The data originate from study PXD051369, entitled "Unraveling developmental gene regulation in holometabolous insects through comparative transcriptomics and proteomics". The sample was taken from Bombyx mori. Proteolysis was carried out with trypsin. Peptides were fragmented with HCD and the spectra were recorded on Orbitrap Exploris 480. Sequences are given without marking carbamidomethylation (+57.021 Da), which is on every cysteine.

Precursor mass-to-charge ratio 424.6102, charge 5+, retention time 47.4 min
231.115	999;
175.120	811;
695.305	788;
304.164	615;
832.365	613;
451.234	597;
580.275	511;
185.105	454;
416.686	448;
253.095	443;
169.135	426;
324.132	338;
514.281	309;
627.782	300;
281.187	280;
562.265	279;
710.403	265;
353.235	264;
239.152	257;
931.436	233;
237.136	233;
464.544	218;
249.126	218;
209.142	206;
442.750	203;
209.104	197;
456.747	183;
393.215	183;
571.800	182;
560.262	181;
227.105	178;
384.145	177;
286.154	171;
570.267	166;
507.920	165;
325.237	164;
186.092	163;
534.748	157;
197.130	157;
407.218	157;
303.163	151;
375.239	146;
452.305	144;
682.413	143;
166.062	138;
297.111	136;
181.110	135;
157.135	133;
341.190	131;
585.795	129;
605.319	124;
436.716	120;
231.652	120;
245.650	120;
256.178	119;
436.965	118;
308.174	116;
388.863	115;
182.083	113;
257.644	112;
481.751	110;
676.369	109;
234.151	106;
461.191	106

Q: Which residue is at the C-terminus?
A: It is arginine (R).

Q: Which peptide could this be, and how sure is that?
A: EFVRPVHDAHVHDEFER 99%

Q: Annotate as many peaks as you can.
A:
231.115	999 unknown;
175.120	811 y1;
695.305	788 y5;
304.164	615 y2;
832.365	613 y6;
451.234	597 y3;
580.275	511 y4;
185.105	454 unknown;
416.686	448 y6(2+);
253.095	443 int. HD;
169.135	426 int. PV-CO;
324.132	338 int. HDA;
514.281	309 b4-H2O;
627.782	300 y10(2+);
281.187	280 unknown;
562.265	279 y4-H2O;
710.403	265 b6-H2O;
353.235	264 int. VRP;
239.152	257 unknown;
931.436	233 y7;
237.136	233 int. VH;
464.544	218 y11(3+);
249.126	218 a2;
209.142	206 int. VH-CO;
442.750	203 unknown;
209.104	197 int. AH;
456.747	183 unknown;
393.215	183 unknown;
571.800	182 unknown;
560.262	181 unknown;
227.105	178 unknown;
384.145	177 unknown;
286.154	171 y2-H2O;
570.267	166 y9(2+);
507.920	165 unknown;
325.237	164 unknown;
186.092	163 unknown;
534.748	157 y8(2+);
197.130	157 int. PV;
407.218	157 unknown;
303.163	151 unknown;
375.239	146 unknown;
452.305	144 unknown;
682.413	143 unknown;
166.062	138 unknown;
297.111	136 unknown;
181.110	135 int. AH-CO;
157.135	133 unknown;
341.190	131 unknown;
585.795	129 b10-H2O(2+);
605.319	124 unknown;
436.716	120 unknown;
231.652	120 unknown;
245.650	120 unknown;
256.178	119 int. VR;
436.965	118 unknown;
308.174	116 int. AHV;
388.863	115 unknown;
182.083	113 unknown;
257.644	112 b4-H2O(2+);
481.751	110 b8-H2O(2+);
676.369	109 unknown;
234.151	106 unknown;
461.191	106 int. HDAH

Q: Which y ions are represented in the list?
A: y1, y2, y3, y4, y5, y6, y7, y8, y9, y10 and y11.

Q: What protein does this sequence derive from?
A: Counting factor associated protein D (A0A8R2HQW9), residues 250 to 266; it is shared, with other genes numbering 1.